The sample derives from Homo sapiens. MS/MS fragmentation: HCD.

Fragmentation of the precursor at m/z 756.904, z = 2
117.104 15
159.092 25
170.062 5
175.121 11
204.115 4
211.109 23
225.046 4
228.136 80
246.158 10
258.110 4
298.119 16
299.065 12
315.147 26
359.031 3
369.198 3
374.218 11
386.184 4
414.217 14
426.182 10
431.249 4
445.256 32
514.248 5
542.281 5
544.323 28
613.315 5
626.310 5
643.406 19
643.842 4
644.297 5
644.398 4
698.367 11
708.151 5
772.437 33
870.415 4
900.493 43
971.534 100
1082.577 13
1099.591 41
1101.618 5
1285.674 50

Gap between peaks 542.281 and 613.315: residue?
The spacing of 71.034 matches alanine (A), whose residue mass is 71.037.

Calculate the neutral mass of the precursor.
1511.793 Da. Working: subtract the proton mass 1.00728 from the m/z, then multiply by 2.

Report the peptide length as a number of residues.
13 amino acid residues.

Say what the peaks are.
175.121 = y(1)+ | 246.158 = y(2)+ | 374.218 = y(3)+ | 445.256 = y(4)+ | 544.323 = y(5)+ | 772.437 = y(7)+ | 900.493 = y(8)+ | 971.534 = y(9)+ | 1099.591 = y(10)+ | 1285.674 = y(11)+ | 228.136 = b(2)+ | 414.217 = b(3)+ | 542.281 = b(4)+ | 613.315 = b(5)+ | 870.415 = b(7)+ | 1082.577 = y(10)-NH3+ | 698.367 = y(12)-H2O++ | 211.109 = b(2)-NH3+ | 258.110 = internal-QE | 315.147 = internal-QW | 386.184 = internal-WQA | 514.248 = internal-QWQA | 159.092 = immonium W

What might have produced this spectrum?
#1 VQWQAQEVVAQAR, high, 99%

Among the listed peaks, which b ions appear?
b2, b3, b4, b5 and b7.